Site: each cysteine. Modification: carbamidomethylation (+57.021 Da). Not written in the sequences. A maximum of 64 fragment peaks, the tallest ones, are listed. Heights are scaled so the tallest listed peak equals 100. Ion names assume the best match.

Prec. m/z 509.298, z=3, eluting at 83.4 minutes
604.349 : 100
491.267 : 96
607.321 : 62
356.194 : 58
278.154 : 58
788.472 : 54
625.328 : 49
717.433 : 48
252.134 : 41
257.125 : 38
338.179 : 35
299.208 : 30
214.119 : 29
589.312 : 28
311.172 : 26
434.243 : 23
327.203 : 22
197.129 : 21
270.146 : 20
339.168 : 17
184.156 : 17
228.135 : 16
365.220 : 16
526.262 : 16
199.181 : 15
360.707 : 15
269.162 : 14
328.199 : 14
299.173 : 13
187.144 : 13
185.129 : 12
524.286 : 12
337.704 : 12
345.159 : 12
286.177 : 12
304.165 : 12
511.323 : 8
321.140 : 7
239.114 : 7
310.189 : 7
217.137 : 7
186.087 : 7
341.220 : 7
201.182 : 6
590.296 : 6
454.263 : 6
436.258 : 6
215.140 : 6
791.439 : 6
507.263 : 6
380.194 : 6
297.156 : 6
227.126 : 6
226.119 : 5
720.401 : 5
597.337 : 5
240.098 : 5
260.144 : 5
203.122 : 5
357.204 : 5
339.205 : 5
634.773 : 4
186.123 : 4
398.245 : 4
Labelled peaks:
  278.154 y2
  434.243 y4
  491.267 y5
  604.349 y6
  717.433 y7
  788.472 y8
  186.087 b2
  257.125 b3
  356.194 b4
  524.286 b6
  625.328 b7
  260.144 y2-H2O
  239.114 b3-H2O
  240.098 b3-NH3
  338.179 b4-H2O
  339.168 b4-NH3
  507.263 b6-NH3
  607.321 b7-H2O
  720.401 b8-H2O
  791.439 b9-H2O
  328.199 a4
  597.337 a7
  185.129 internal IA
  187.144 internal TI-CO
  197.129 internal VP
  214.119 internal GGV
  215.140 internal TI
  228.135 internal GAV
  252.134 internal PAT-H2O
  270.146 internal PAT
  286.177 internal ATI
  327.203 internal IGGV
  339.205 internal AVPA
  341.220 internal IIGG
  345.159 internal GGVM
  454.263 internal PATIA
Proposed sequence: QGAVPATIAIIGGVMK
Certainty: firm
Mods: none
Monoisotopic mass: 1524.8698 Da
Matched intensity: 75%
Bond coverage: 11 of 15
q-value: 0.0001
Order taken from the database: Q1-G2, P5-A6, G13-V14, M15-K16

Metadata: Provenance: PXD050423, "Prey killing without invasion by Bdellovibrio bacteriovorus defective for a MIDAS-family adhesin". Experimental condition: organism: Escherichia coli prey with Bdellovibrio bacteriovorus predator; strain: B. bacteriovorus HD100 Δbd0875 on E. coli S17-1; material: empty bdelloplasts enriched by Percoll gradient; genotype: predator deletion of bd0875 (MIDAS adhesin). Digest: trypsin. Acquired on Q Exactive with HCD.